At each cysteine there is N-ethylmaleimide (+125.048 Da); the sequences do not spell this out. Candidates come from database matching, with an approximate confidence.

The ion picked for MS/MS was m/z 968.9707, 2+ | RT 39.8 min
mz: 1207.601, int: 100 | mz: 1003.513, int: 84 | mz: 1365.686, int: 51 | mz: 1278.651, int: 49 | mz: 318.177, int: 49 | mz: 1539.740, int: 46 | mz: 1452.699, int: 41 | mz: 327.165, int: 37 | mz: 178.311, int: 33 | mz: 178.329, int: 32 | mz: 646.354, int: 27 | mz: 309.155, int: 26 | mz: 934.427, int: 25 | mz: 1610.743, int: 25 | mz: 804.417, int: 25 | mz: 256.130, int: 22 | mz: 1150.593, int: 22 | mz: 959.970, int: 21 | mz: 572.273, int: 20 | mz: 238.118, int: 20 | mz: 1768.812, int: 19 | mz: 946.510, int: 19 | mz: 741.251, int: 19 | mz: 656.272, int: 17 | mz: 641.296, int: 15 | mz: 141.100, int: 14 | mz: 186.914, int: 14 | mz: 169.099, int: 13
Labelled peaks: 318.177 y4, 646.354 y8, 804.417 y10 +SA, 946.510 y12 +AA, 1003.513 y13 +G, 1150.593 y14 +F, 1207.601 y15 +G, 1278.651 y16 +A, 1365.686 y17 +S, 1452.699 y18 +S, 1539.740 y19 +S, 1768.812 y22 +SAA, 169.099 b2 +AP, 256.130 b3 +S, 327.165 b4 +A, 572.273 b7 +ASS, 934.427 b11, 238.118 b3-H2O, 309.155 b4-H2O, 641.296 b8-H2O, 141.100 a2, 959.970 precursor-H2O²⁺
Rank 1: APSAASSSAGFGAASAGTAVGGGK - 99%
Formula: C80H129N25O31
Calculated monoisotopic mass: 1935.9286 Da
Error: -0.9 ppm
Explained intensity: 84%
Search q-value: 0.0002
Neutral mass: 1935.927 Da

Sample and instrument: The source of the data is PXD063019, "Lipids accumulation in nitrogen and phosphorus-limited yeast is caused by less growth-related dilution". Species listed for the study: Yarrowia lipolytica and Rhodotorula toruloides. Sample details: strain: IFO0880; material: cells; method: label-free data-dependent acquisition, Orbitrap Fusion Lumos. The enzyme used for digestion was trypsin. Fragmentation = HCD.